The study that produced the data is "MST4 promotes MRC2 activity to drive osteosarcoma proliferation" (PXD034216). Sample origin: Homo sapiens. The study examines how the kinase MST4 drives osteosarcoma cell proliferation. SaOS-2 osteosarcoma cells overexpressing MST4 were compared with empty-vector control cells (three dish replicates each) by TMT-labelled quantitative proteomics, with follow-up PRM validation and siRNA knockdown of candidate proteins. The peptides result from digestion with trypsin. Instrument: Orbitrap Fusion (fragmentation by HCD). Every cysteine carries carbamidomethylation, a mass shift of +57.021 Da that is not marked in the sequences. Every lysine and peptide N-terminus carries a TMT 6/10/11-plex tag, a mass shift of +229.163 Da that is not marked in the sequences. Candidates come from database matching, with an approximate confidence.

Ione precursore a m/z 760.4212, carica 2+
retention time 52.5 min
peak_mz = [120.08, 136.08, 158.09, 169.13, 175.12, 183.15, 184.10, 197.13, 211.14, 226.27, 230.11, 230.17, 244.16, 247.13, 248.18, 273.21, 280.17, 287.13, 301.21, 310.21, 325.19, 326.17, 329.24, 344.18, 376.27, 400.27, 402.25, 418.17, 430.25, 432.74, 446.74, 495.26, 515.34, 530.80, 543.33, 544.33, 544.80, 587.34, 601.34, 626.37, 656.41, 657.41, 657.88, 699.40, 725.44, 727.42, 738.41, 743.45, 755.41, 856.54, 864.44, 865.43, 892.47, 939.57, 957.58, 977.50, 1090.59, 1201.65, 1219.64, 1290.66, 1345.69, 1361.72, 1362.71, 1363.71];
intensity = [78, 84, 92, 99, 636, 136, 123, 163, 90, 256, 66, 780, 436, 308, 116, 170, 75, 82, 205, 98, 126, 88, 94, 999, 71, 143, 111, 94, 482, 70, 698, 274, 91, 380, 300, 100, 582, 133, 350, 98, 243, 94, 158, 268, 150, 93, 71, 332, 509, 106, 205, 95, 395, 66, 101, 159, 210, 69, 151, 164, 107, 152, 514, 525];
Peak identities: 230.17 (whole tag) | 175.12 (y1) | 430.25 (b2) | 743.45 (b5) | 543.33 (b3) | 656.41 (b4) | 1090.59 (y9) | 301.21 (b1) | 273.21 (a1) | 977.50 (y8) | 1219.64 (y10) | 725.44 (b5-H2O) | 402.25 (a2) | 856.54 (b6) | 957.58 (b7) | 418.17 (y3-NH3) | 158.09 (y1-NH3) | 515.34 (a3) | 287.13 (y2-NH3) | 939.57 (b7-H2O)
Peptide: AELLSLTQMER, 99%
PTMs: only the fixed ones | Elemental formula: C62[13C]4H115N16[15N]O21S | Mass error: -0.0 ppm | Matched intensity: 32% | Protein's organism: Homo sapiens | Neutral mass: 1518.828 Da